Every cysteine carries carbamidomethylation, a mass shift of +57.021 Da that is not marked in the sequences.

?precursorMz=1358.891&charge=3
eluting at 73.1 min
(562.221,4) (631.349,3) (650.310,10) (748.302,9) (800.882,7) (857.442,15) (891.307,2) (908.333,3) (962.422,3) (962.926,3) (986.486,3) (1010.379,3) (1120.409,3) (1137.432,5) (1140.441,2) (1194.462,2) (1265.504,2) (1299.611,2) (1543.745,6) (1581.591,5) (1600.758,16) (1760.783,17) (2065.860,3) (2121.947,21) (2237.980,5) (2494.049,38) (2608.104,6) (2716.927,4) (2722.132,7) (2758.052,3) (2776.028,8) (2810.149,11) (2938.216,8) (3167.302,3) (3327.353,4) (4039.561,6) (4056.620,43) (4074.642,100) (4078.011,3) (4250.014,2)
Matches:
* NFDANWCTQGASDNPCDPTYCGPFPESEPESQAVAR [good, 90%]
Mods: only the fixed ones; Chemical formula: C171H244N48O63S3; Calculated monoisotopic mass: 4073.6527 Da; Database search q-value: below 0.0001; Neutral mass: 4073.651 Da; Order not fixed by the main ion series: N1-N5, T8-Q9, S12-D13, P15-D17, P18-T19, P23-F24, P25-S27, P29-E30, S31-R36
Fragment annotation:
b5: 562.221
y6: 631.349
y12++: 650.310
b6: 748.302
y15++: 800.882
y8: 857.442
b7-NH3: 891.307
b7: 908.333
y17++: 962.422
y17++ isotope: 962.926
y9: 986.486
b9-NH3: 1120.409
b9: 1137.432
b10: 1194.462
b11: 1265.504
y12: 1299.611
y14: 1543.745
b14: 1581.591
y15: 1600.758
y16: 1760.783
y19: 2121.947
y22: 2494.049
y23: 2608.104
b24-H2O: 2758.052
b24: 2776.028
y25: 2810.149
y27: 2938.216
y29: 3167.302
y30: 3327.353
precursor: 4074.642

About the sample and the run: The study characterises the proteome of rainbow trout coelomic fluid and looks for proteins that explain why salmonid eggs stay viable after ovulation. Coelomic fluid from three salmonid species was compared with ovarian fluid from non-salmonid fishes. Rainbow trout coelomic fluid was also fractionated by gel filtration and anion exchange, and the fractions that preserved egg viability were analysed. Proteolysis was carried out with trypsin. Tandem mass spectra were obtained on timsTOF Pro.